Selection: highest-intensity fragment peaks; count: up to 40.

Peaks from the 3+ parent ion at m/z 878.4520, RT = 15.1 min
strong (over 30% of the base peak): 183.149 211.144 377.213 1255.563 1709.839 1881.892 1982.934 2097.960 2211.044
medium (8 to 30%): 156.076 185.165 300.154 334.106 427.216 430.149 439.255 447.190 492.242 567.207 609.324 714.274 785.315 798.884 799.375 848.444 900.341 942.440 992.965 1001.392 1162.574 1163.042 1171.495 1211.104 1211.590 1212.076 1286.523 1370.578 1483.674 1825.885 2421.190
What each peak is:
183.149,PL-CO internal
185.165,a2
211.144,PL internal
377.213,y3
439.255,PLLD internal
492.242,y4
798.884,y14 2+
1162.574,y21 2+
1211.104,y22 2+
1255.563,y11
1370.578,y12
1483.674,y13
1709.839,y15
1881.892,y17
1982.934,y18
2097.960,y19
2211.044,y20
2421.190,y22
Rank 1: LVPLLDTGDIIIDGGNSEYRDTTR - high
Modified residues: none
Chemical formula: C113H185N31O41
Theoretical neutral mass: 2632.3344 Da
Precursor mass error: -0.1 ppm
Bonds covered: 13 of 23

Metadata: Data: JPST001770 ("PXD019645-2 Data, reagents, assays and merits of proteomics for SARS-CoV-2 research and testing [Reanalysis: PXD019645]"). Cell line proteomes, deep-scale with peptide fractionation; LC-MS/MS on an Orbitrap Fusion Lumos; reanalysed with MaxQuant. Digest: trypsin. Instrument for these spectra: Orbitrap Fusion Lumos.